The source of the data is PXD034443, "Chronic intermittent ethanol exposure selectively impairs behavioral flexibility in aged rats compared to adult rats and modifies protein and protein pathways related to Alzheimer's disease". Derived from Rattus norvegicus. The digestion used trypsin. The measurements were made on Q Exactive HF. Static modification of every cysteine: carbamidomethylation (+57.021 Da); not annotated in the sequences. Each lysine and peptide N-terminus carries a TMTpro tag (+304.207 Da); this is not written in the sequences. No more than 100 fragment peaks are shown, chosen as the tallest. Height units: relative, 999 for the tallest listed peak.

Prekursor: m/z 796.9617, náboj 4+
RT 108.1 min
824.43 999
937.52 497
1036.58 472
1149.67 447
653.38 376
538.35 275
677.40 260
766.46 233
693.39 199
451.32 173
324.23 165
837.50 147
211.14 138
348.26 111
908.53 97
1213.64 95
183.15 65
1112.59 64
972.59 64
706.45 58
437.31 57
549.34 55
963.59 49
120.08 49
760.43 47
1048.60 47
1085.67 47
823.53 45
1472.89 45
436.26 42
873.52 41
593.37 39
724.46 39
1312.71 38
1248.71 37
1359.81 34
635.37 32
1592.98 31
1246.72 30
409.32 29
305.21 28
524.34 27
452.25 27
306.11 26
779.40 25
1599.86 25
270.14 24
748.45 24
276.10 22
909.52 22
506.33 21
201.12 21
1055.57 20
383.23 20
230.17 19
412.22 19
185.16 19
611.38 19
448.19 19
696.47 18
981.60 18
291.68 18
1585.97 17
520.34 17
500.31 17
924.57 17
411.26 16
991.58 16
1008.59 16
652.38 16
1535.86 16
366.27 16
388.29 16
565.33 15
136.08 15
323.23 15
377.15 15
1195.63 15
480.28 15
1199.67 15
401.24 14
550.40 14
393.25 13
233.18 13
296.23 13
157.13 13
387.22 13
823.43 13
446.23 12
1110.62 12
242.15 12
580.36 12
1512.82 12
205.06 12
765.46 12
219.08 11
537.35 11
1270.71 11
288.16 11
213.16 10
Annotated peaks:
- LP-CO internal, 183.15
- LV-CO internal, 185.16
- IS internal, 201.12
- GM(+15.99) internal, 205.06
- LP internal, 211.14
- LV internal, 213.16
- M(+15.99)A internal, 219.08
- LQ internal, 242.15
- ISS-H2O internal, 270.14
- QM(+15.99) internal, 276.10
- ISS internal, 288.16
- cleaved tag, 305.21
- TGM(+15.99) internal, 306.11
- LPL internal, 324.23
- TGM(+15.99)A internal, 377.15
- SSLV internal, 387.22
- IISS internal, 401.24
- b1, 436.26
- LPLI internal, 437.31
- y1, 451.32
- y2-H2O, 520.34
- PLIIS internal, 524.34
- y2, 538.35
- b2, 549.34
- PLIISS internal, 611.38
- y3-H2O, 635.37
- y3, 653.38
- b3, 677.40
- y4-H2O, 748.45
- b4-CH4SO, 760.43
- y4, 766.46
- b4, 824.43
- y5, 837.50
- b5-CH4SO, 873.52
- y6, 908.53
- a5, 909.52
- b5, 937.52
- b6-CH4SO, 972.59
- y7-CH4SO, 991.58
- a6, 1008.59
- b6, 1036.58
- y8-CH4SO, 1048.60
- y7, 1055.57
- b7-CH4SO, 1085.67
- y8, 1112.59
- b7, 1149.67
- y9-H2O, 1195.63
- y9, 1213.64
- b8, 1246.72
- y10-CH4SO, 1248.71
- y10, 1312.71
- b9, 1359.81
- b10, 1472.89
- y12, 1512.82
- y13-CH4SO, 1535.86
- b11, 1585.97
- y13, 1599.86
Best candidate: MLQM(+15.99)LVLPLIISSLVTGM(+15.99)AALDSK, probability 80% or M(+15.99)LQMLVLPLIISSLVTGM(+15.99)AALDSK, probability 15%
Precursor neutral mass: 3183.818 Da